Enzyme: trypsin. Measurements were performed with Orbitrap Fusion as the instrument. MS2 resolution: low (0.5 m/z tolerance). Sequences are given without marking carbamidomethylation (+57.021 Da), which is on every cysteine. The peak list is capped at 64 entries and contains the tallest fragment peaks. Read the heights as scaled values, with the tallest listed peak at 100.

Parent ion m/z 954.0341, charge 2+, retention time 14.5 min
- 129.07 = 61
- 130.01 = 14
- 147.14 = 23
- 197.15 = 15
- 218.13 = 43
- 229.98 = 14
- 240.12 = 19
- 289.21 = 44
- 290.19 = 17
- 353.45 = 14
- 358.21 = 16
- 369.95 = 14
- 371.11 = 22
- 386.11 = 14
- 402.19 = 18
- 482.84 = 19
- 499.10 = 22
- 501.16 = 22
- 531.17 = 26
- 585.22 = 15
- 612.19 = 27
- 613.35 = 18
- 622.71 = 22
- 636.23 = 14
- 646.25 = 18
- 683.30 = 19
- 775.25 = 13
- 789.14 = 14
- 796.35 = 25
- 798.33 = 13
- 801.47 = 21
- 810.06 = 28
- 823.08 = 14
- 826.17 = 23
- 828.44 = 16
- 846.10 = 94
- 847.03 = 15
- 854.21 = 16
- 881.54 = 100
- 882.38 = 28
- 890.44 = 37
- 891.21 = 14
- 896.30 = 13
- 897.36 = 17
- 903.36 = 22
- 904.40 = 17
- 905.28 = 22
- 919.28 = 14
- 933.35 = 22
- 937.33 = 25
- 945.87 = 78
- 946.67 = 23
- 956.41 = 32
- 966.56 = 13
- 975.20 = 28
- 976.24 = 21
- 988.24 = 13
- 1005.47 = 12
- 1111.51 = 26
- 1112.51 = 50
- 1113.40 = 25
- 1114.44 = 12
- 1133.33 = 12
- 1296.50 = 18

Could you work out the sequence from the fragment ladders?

Taking the precursor at m/z 954.0341 with its charge of 2+, we get a neutral mass of 1906.054 Da.

The y ions, taken from the C-terminus, build up from water plus a proton (19.018):
y1 147.14: +128.12 = K/Q
y2 218.13: +70.99 = A
y3 289.21: +71.08 = A
y4 402.19: +112.98 = L/I
y5 531.17: +128.98 = E
y6 646.25: +115.08 = D
y7 775.25: +129.00 = E
y8 903.36: +128.11 = K/Q
y10 1111.51: +208.15 = perhaps A + H (order unknown)
Beyond the last y ion, up to the whole peptide (MH+): 795.55 = a stretch of undetermined residues

b ions, from the N-terminus, starting at a proton (1.007):
b 386.11: +385.10 = a stretch of undetermined residues
b 499.10: +112.99 = L/I
b 612.19: +113.09 = L/I
b 683.30: +71.11 = A
b 796.35: +113.05 = L/I
b 933.35: +137.00 = H

Given the precursor mass, the b ion at 933.35 and the y ion at 903.36 break bonds that are 71.36 apart: A

Putting the steps together: <385.10>LLALHA(K/Q)EDELAA(K/Q). This is not a full sequence. L stands for leucine or isoleucine, which have the same mass.

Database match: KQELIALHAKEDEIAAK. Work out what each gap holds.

Gap 385.10 -> KQE (385.196)
Its calculated mass is 1906.052 Da, and the precursor gives 1906.054.

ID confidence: 0.99
What each peak is: y1 at 147.14, y2 at 218.13, y3 at 289.21, y4 at 402.19, y5 at 531.17, y6 at 646.25, y7 at 775.25, y8 at 903.36, y10 at 1111.51, y15^2 at 826.17, y16^2 at 890.44, b3 at 386.11, b4 at 499.10, b5 at 612.19, b6 at 683.30, b7 at 796.35, b8 at 933.35, y1-18 at 129.07, b2-17 at 240.12, a3 at 358.21, precursor-17^2 at 945.87